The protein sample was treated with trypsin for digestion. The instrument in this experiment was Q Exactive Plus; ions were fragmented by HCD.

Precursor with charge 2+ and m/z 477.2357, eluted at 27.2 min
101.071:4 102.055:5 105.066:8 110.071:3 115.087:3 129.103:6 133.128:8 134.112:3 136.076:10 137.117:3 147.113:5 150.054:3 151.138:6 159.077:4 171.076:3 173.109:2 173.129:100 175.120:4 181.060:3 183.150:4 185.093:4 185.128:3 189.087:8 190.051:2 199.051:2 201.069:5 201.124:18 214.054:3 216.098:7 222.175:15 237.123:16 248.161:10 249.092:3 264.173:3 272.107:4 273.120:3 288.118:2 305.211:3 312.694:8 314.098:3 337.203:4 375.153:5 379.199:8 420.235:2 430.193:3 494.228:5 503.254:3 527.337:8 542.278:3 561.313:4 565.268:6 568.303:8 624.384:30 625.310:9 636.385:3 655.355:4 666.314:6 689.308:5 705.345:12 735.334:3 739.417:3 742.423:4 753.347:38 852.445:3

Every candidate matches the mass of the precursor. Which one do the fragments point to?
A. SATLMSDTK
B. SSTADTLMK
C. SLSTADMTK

C

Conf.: secure
Ion assignments:
  173.129 a2
  753.347 y7
  201.124 b2
  248.161 y2
  379.199 y3
  189.087 ST internal
  565.268 y5
  129.103 y1-H2O
  666.314 y6
  147.113 y1
  375.153 STAD internal
  494.228 y4
  735.334 y7-H2O
  171.076 ST-H2O internal
  288.118 TAD internal